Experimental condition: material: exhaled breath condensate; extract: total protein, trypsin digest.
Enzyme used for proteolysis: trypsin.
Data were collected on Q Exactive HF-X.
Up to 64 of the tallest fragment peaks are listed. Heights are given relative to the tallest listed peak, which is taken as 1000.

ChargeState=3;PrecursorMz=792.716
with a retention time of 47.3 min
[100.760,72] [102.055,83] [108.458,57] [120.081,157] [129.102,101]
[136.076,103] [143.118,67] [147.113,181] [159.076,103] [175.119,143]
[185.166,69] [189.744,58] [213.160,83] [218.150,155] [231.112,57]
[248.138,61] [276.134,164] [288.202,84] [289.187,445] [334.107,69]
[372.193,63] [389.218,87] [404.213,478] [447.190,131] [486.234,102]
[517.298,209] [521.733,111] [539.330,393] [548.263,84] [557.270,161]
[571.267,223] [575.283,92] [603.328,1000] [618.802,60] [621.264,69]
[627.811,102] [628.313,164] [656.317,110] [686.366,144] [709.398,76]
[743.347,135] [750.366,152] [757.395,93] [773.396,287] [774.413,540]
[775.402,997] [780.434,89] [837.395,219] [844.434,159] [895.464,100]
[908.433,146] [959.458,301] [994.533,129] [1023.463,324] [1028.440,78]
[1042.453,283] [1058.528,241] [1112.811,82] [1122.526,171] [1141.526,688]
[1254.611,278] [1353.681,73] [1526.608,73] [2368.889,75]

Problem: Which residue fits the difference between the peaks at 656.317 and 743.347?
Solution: The gap equals 87.030 and corresponds to serine (S), which has a residue mass of 87.032.

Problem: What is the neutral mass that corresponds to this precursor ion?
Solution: The calculation (m/z − 1.00728) × 3 returns 2375.126 Da.

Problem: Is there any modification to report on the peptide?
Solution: Yes. What should be reported: oxidation on M17 and oxidation on M20.

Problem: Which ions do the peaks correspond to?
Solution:
m/z 175.119: y1+ +R
m/z 288.202: y2+ +I
m/z 603.328: y5+ +PAM(+15.99)
m/z 750.366: y6+ +M(+15.99)
m/z 837.395: y7+ +S
m/z 908.433: y8+ +A
m/z 1023.463: y9+ +D
m/z 1122.526: y10+ +V
m/z 656.317: b6+
m/z 743.347: b7+ +S
m/z 1042.453: b10+ +PSD
m/z 521.733: b10++
m/z 1141.526: b11+ +V
m/z 571.267: b11++
m/z 1254.611: b12+ +I
m/z 627.811: b12++
m/z 1353.681: b13+ +V
m/z 539.330: y5-CH4SO+
m/z 686.366: y6-CH4SO+
m/z 773.396: y7-CH4SO+
m/z 844.434: y8-CH4SO+
m/z 959.458: y9-CH4SO+
m/z 1058.528: y10-CH4SO+
m/z 618.802: b12-H2O++
m/z 143.118: a2+
m/z 120.081: immonium F

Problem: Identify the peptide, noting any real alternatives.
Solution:
  GISNFHSPSDVIVDASM(+15.99)PAM(+15.99)IR (prob. 99%)